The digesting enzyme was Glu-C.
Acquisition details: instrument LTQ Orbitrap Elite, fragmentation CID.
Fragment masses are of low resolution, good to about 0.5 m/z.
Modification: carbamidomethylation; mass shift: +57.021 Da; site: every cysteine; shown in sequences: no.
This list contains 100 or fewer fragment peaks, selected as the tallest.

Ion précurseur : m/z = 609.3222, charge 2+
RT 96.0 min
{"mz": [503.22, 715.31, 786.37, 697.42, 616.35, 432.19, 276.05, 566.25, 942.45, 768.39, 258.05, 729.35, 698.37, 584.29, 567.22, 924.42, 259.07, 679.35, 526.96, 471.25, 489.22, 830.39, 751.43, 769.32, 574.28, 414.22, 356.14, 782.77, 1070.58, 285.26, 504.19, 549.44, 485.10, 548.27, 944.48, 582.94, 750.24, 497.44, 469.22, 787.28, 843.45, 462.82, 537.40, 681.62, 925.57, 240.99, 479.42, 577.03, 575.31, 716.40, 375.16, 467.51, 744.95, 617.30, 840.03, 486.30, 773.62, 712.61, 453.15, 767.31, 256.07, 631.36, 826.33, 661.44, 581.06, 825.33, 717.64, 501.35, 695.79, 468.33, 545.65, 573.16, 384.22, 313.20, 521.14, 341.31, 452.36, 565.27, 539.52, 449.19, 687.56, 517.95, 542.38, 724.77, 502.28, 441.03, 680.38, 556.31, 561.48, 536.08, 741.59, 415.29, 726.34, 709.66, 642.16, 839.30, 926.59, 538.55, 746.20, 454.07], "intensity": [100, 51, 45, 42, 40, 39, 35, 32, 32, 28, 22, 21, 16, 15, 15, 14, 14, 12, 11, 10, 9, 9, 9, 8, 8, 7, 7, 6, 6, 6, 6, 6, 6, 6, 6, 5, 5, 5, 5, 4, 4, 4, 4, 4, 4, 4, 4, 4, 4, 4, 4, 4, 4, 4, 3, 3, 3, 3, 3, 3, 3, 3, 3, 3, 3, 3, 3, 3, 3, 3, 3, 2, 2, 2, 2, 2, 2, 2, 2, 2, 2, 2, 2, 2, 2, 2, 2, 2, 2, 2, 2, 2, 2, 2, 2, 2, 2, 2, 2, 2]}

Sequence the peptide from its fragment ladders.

The precursor ion (m/z 609.3222, charge 2+) has a neutral mass of 1216.630 Da.

Start at 19.018 (water plus a proton) and follow the y series from the C-terminus:
y2 276.05: +257.03 = a gap that may be A + W, or C(+57.02) + P, or E + K/Q, or R + T (this step gives no order)
y3 375.16: +99.11 = V
y4 432.19: +57.03 = G
y5 503.22: +71.03 = A
y6 616.35: +113.13 = L/I
y7 729.35: +113.00 = L/I
y8 830.39: +101.04 = T
y9 944.48: +114.09 = N
Interval from the last y ion to the full peptide (MH+): 273.16 = a gap that may be C(+57.02) + L/I, or S + W (this step gives no order)

b series, read from the N-terminus, beginning at a proton (1.007):
b ion 489.22: +488.21 = an unresolved gap
b ion 715.31: +226.09 = a gap that may be E + P, or L/I + L/I (this step gives no order)
b ion 786.37: +71.06 = A
b ion 843.45: +57.08 = G
b ion 942.45: +99.00 = V
b ion 1070.58: +128.13 = K/Q
Last b ion to MH+ minus water: 129.05 = E

Sequence with mass gaps: [gap 273.16]NTLLAGV(K/Q)E. Any L could be I.

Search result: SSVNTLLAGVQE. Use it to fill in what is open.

SSV accounts for the 273.16 gap (calc. 273.132).
Peptide mass: 1216.630 Da (calculated).

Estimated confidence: very high
Assignments:
276.05 → y2
375.16 → y3
432.19 → y4
503.22 → y5
616.35 → y6
729.35 → y7
830.39 → y8
944.48 → y9
489.22 → b5
715.31 → b7
786.37 → b8
843.45 → b9
942.45 → b10
1070.58 → b11
258.05 → y2-18
256.07 → b3-18
471.25 → b5-18
584.29 → b6-18
697.42 → b7-18
768.39 → b8-18
826.33 → b9-17
924.42 → b10-18
504.19 → y5 isotope
617.30 → y6 isotope
698.37 → b7-18 isotope
716.40 → b7 isotope
787.28 → b8 isotope
925.57 → b10-18 isotope